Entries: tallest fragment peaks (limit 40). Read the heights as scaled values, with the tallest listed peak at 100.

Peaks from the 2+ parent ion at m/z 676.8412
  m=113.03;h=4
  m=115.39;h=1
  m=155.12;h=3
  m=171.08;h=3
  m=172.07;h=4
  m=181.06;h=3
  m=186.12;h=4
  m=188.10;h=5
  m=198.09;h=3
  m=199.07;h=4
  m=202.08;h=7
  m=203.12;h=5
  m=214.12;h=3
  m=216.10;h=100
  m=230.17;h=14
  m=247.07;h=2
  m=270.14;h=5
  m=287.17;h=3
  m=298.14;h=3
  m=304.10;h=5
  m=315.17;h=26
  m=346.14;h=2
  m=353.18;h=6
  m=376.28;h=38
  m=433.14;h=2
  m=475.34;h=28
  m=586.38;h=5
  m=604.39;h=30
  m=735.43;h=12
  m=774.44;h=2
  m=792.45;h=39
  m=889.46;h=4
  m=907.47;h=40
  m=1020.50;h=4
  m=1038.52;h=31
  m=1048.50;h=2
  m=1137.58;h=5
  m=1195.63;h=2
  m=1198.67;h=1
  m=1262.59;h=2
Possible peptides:
#1 TNVMDGMEVK[TMT6plex] (secure)
Formula: C53[13C]4H98N13[15N]O19S2
Monoisotopic mass: 1351.6679 Da
Precursor mass error: -0.0 ppm
Measured neutral mass: 1351.668 Da
Order not shown by the fragments: T1-N2
Annotated peaks: 216.10: b2; 907.47: y6; 792.45: y5; 376.28: y1; 1038.52: y7; 604.39: y3; 475.34: y2; 315.17: b3; 230.17: intact tag; 735.43: y4; 1137.58: y8; 304.10: int MDG; 188.10: a2; 586.38: y3-18; 199.07: b2-17; 186.12: int NV-28; 889.46: y6-18; 1020.50: y7-18; 214.12: int NV; 298.14: b3-17; 198.09: b2-18; 287.17: a3; 433.14: int DGME; 346.14: int VMD; 247.07: int MD; 774.44: y5-18

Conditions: The analysed material came from Chryseobacterium sp. P567. Recorded for this sample: strain: WX1; material: cells; time: 24 h; medium: doxycycline degradation medium. Digest: trypsin. Acquisition details: instrument Orbitrap Exploris 480, fragmentation HCD.